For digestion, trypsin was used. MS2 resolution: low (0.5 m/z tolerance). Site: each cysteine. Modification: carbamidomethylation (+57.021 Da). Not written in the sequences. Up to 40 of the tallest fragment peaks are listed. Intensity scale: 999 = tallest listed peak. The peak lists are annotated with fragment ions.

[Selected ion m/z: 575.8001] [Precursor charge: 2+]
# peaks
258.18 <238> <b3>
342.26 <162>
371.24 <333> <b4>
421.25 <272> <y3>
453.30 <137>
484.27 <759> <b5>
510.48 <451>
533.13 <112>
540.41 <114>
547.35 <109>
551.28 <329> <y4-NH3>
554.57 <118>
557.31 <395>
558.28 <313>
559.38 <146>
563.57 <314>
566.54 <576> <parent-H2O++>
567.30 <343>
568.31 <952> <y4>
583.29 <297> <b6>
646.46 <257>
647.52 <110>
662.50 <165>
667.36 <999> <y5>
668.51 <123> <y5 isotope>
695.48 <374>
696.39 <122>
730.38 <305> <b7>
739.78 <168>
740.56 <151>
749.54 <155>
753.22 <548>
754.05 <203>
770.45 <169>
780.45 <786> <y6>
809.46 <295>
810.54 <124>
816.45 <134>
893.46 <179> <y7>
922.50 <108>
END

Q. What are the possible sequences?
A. DAALLVFCNK
Est. probability: 99%